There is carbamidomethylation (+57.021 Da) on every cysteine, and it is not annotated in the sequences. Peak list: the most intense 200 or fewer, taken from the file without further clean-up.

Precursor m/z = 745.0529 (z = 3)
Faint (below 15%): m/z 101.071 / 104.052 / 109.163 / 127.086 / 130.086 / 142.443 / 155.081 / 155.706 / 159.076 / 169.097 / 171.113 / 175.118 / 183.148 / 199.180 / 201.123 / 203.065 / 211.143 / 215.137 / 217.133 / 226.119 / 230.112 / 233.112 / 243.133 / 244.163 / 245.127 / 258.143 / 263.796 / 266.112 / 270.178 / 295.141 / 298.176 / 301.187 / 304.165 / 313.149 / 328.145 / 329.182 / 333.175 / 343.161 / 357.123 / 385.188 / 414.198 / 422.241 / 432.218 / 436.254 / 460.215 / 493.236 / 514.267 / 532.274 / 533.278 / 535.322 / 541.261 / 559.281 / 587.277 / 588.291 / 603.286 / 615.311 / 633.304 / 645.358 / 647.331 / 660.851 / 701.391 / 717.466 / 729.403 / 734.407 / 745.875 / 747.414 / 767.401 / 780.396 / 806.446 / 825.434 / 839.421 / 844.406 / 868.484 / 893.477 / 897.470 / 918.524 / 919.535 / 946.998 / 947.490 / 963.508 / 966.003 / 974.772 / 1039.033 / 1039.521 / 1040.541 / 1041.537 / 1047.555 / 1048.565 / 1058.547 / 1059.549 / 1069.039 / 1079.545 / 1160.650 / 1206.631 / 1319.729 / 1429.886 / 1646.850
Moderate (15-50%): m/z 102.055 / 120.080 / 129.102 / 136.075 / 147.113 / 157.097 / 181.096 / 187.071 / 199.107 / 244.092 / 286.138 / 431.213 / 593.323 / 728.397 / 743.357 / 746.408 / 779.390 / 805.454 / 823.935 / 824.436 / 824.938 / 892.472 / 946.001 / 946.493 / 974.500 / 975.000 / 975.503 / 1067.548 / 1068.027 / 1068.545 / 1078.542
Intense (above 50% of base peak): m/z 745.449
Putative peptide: VGEGPFPTELKDAIGEFLGEK
Reliability: 99%
Calculated monoisotopic mass: 2232.1314 Da | Cleavages seen: 15 of 20 | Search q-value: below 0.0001 | Neutral mass: 2232.137 Da | Order not fixed by the main ion series: P7-E9, G15-E16, F17-L18, G19-E20
What each peak is: b2 at 157.097, y7 at 779.390, y15^2+ at 823.935, y15^2+ isotope at 824.436, Imm-F at 120.080, y20^2+ at 1067.548, y18^2+ at 974.500, a2 at 129.102, y18^2+ isotope at 975.000, Imm-E at 102.055, int(GEG) at 244.092, y9-17 at 946.493, y10 at 1078.542, y18^2+ 2nd isotope at 975.503, y1 at 147.113, int(GE) at 187.071, y17^2+ at 946.001, y8 at 892.472, y15^2+ 2nd isotope at 824.938, int(PT) at 199.107, b3 at 286.138, y5 at 593.323, int(PT-18) at 181.096, y20-18^2+ at 1058.547, int(GP) at 155.081, y7 isotope at 780.396, y10 isotope at 1079.545, y11 at 1206.631, y16^2+ at 897.470, int(PF-28) at 217.133, y15 at 1646.850, int(IG) at 171.113, b4 at 343.161, y3 at 333.175, int(EL-28) at 215.137, y9-17 isotope at 947.490, int(GE-28) at 159.076, y9 at 963.508, y18-17^2+ at 966.003, y1-17 at 130.086, y8 isotope at 893.477, a3 at 258.143, y19^2+ at 1039.033, b6 at 587.277, int(GP-28) at 127.086, int(EL) at 243.133, y12 at 1319.729, y15^2+ 3rd isotope at 825.434, int(PF) at 245.127

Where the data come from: The sample was digested using trypsin. Instrument = Orbitrap Exploris 480; fragmentation = HCD.